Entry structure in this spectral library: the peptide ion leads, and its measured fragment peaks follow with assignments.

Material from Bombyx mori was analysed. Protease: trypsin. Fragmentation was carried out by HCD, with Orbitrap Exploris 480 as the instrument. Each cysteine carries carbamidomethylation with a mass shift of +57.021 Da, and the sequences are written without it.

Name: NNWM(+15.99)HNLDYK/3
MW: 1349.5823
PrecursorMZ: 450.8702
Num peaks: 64
142.062 9
143.119 7
147.114 87 y_1
158.094 9
159.093 32 imm(W)
167.046 8
170.061 19
173.130 16
175.120 49
184.073 21
185.166 47
187.110 10
187.145 30
195.042 10
199.182 8
200.141 9
201.125 8
212.068 23 b_2-NH3
213.162 11
215.141 10
216.099 22
221.105 7
228.137 8
229.096 9 b_2
232.142 9
242.153 7
249.162 8
252.111 7
253.096 7
261.158 9
280.073 8
285.105 5
292.168 10 y_2-H2O
294.089 7
310.178 100 y_2
311.116 10
321.158 7
347.232 6
351.175 6
372.192 7
389.215 6
391.109 11
395.200 6 y_6^2
418.208 9
425.207 14 y_3
436.719 6 y_7-CH4SO^2
468.720 9 y_7^2
480.222 19 int(HNLD)
502.303 9
538.293 9 y_4
563.259 8
574.358 16
604.286 6
627.261 10
652.333 14 y_5
653.348 6
674.388 8
687.394 18
688.401 34
701.345 6
702.380 7
732.305 6
789.396 14 y_6
872.430 5 y_7-CH4SO
Match probability: 0.99

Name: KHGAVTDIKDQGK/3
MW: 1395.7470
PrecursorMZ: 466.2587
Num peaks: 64
147.114 26 y_1
170.107 11
173.130 12 int(VT-CO)
175.120 24
183.128 24
186.125 8 y_2-H2O
195.089 36 int(HG)
201.125 22 int(VT)
204.136 34 y_2
228.135 13 int(GAV)
231.126 77
233.154 19
244.095 9 int(DQ)
248.116 11
249.135 12 b_2-NH3
253.088 16
266.126 21 int(HGA)
266.163 26 b_2
279.649 10 y_5-NH3^2
288.163 20 y_5^2
314.186 19 y_3-H2O
315.168 32 y_3-NH3
327.091 9
332.196 39 y_3
344.706 82 y_6^2
346.184 14 b_7-H2O^2
349.106 8
355.189 9 b_7^2
357.216 8 int(DIK)
364.110 9
365.195 28 int(HGAV)
384.654 13
394.222 8 b_4
397.645 8
406.650 20
412.651 19
421.656 17
423.563 8 y_12^3
430.203 10
433.216 10
444.217 8
447.223 84 y_4
452.743 18 y_8^2
493.290 12 b_5
502.275 10 y_9^2
542.168 18
557.306 20 y_5-H2O
558.296 15 y_5-NH3
563.259 10
566.308 20 y_11^2
575.319 100 y_5
581.272 48
626.329 10 y_12-NH3^2
634.838 33 y_12^2
688.403 32 y_6
692.355 9
694.357 13
709.369 50 b_7
800.422 8
803.430 25 y_7
822.454 8 b_8
904.481 34 y_8
1003.543 9 y_9
1131.607 9 y_11
Match probability: 0.99

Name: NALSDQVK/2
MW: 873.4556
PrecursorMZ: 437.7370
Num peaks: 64
98.024 3
99.056 5
101.072 16 imm(Q)
102.056 4
110.072 10
113.072 16
115.051 6
120.082 4
129.067 3
129.103 25 y_1-H2O
130.087 13 y_1-NH3
136.077 8
140.083 3
141.067 31
147.114 26 y_1
157.134 11 int(AL-CO)
158.093 100 a_2
168.078 3 b_2-H2O
169.061 6 b_2-NH3
175.120 8
185.130 3 int(AL)
186.088 47 b_2
195.113 5
200.140 3 int(QV-CO)
201.124 7 int(LS)
203.068 4 int(SD)
218.151 3
228.137 4 int(QV)
237.124 10
240.135 9
244.093 9 int(DQ)
246.183 13 y_2
254.152 6
265.120 8
281.162 7 b_3-H2O
282.147 8 b_3-NH3
288.205 3
292.131 4
299.173 12 b_3
322.190 7
331.127 26 int(SDQ)
333.178 6
356.232 7 y_3-H2O
357.217 10 y_3-NH3
369.183 3 b_4-NH3
374.241 9 y_3
385.710 4
402.201 3
420.225 4
420.711 7
421.210 7
430.195 9 int(SDQV)
444.211 13 int(LSDQ)
489.270 15 y_4
498.258 3
515.283 4
543.280 4
558.292 3 y_5-H2O
559.372 3
576.302 79 y_5
671.369 5
689.387 54 y_6
760.424 11 y_7
770.409 15
Match probability: 0.99

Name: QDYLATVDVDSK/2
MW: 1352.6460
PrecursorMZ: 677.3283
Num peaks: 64
147.114 40 y_1
157.135 19
159.093 18
169.098 8
169.135 23
173.130 12
175.120 40
184.109 8
185.093 10
185.129 9
187.145 14
194.058 9
197.130 24
198.089 8
201.124 22
207.114 10
212.104 10
213.088 9
214.084 12
215.141 49
216.099 10 a_2
217.138 9
222.088 19
223.157 10
225.099 10
226.084 10 b_2-H2O
229.119 12
230.116 10
234.147 17 y_2
240.100 53
243.136 14
244.094 14 b_2
249.161 9
251.151 17
258.111 37
261.158 9
277.158 10
278.156 10
282.125 8
322.157 8
325.188 8
349.174 9 y_3
353.186 11
371.195 8
407.157 14 b_3
411.190 9
448.242 8 y_4
549.268 12
563.264 12 y_5
601.411 10
649.359 18
659.346 8
696.336 15
762.412 8
763.395 18 y_7
783.369 43
812.422 18
834.426 20 y_8
854.406 58
925.499 8
965.435 17
983.448 100
1096.534 37
1111.571 17
Match probability: 0.90

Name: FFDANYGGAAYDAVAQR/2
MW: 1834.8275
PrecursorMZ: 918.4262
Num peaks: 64
158.093 4 y_1-NH3
159.077 3 int(DA-CO)
168.067 4
175.120 47 y_1
186.090 3 int(AN)
187.073 3 int(DA)
204.088 7
216.100 4
217.100 8
249.162 6
263.106 6 int(FD)
265.120 4
267.151 31 a_2
277.155 5
278.115 4 int(NY)
295.146 14 b_2
301.117 8 int(DAN)
303.178 6 y_2
312.158 4
322.189 3
334.140 6 int(FDA)
347.137 5
370.247 4
374.217 16 y_3
383.195 3
410.173 32 b_3
436.188 3
443.195 10
448.186 6 int(FDAN)
461.206 7
464.181 4 int(DANY)
473.289 5 y_4
481.213 4 b_4
506.240 4
514.232 21
517.212 3
532.241 19
544.325 34 y_5
550.232 8
578.224 7 b_5-NH3
595.248 5
611.250 3
645.328 12
659.352 10 y_6
696.362 5
713.300 5
758.324 6 b_6
763.454 23
822.415 19 y_7
874.484 11
875.455 4
876.478 4
893.453 26 y_8
900.503 13
901.412 5
964.491 11 y_9
1021.515 28 y_10
1078.536 100 y_11
1241.599 37 y_12
1338.628 5 y_13-NH3
1355.645 25 y_13
1426.677 8 y_14
1524.689 4 y_15-NH3
1541.703 11 y_15
Match probability: 0.99

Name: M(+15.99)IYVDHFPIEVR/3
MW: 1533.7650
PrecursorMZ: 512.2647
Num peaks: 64
158.094 5 y_1-NH3
159.093 5
166.088 3
169.063 3
169.135 29
170.061 3
175.120 19 y_1
183.151 9 int(PI-CO)
197.130 5 b_2-CH4SO
199.181 3
211.146 5 int(PI)
219.151 15
225.100 6 int(DH-CO)
233.133 53 a_2
235.148 9
236.068 3
247.146 11
249.161 3
253.095 15 int(DH)
257.140 4 int(HF-CO)
261.128 12 b_2
274.189 34 y_2
285.138 4 int(HF)
287.142 6
307.190 11 y_5^2
315.170 3
322.191 3
333.176 3
340.189 7 int(PIE)
342.184 3
352.164 8 int(VDH)
356.176 7
360.193 3 b_3-CH4SO
400.166 6 int(DHF)
403.232 12 y_3
424.193 7 b_3
446.262 4
487.240 5
501.237 5 b_8-H2O^2
506.768 3 y_8^2
514.241 5
515.231 6 int(YVDH)
516.317 15 y_4
574.288 13 b_5-CH4SO
596.346 4 y_5-NH3
610.318 4
613.371 100 y_5
634.303 5
637.836 3 y_10^2
638.295 7 b_5
653.354 3
662.296 3
666.323 3
683.356 5
694.323 4
706.381 8
711.351 6 b_6-CH4SO
760.440 23 y_6
762.457 3
777.419 8
897.497 7 y_7
1012.531 5 y_8
1013.517 3
1121.590 3
Match probability: 0.99